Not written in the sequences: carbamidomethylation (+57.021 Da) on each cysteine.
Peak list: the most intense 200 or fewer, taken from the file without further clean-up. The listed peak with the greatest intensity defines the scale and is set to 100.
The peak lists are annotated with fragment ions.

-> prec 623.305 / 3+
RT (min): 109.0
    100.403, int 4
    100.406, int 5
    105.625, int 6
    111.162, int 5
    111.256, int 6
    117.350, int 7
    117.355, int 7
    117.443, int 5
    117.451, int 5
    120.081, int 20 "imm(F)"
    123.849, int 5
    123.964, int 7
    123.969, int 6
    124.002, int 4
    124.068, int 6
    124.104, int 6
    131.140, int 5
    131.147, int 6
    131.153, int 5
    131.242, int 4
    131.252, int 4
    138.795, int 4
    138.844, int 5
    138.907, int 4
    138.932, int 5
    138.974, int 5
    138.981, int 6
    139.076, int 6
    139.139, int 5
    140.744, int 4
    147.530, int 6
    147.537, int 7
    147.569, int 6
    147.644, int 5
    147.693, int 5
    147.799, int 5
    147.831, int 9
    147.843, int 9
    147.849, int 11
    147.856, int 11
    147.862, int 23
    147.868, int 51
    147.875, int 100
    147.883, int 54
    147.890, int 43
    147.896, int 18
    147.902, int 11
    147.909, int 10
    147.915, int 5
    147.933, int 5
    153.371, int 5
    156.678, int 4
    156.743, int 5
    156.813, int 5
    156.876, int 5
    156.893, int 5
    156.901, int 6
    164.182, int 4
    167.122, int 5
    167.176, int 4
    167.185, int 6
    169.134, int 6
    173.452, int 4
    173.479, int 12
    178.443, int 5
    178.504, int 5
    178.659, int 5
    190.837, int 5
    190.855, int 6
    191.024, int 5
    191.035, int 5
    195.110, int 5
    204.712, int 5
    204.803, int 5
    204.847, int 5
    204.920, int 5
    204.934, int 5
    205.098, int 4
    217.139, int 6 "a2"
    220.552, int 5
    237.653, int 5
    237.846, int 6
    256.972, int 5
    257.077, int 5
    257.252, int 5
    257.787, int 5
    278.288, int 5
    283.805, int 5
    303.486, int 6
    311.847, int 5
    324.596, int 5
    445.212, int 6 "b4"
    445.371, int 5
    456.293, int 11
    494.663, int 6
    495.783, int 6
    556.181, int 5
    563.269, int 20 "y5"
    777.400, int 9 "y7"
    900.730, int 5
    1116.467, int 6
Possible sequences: {"IMAELVDGFDTLSDVDK": 0.60}
Observed mass: 1866.893 Da

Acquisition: The sample is from Nitratidesulfovibrio vulgaris str. Hildenborough. Experimental condition: strain: Hildenborough DSM 644; material: whole cell pellet; treatment: no sulfamethoxazole; dose: 0 µM; medium: hydrogen, acetate, sulfate; time: day 31, late stationary phase; extract: tryptic digest of crude extract. For digestion, trypsin was used. Fragmentation by HCD; spectra measured on Orbitrap Fusion.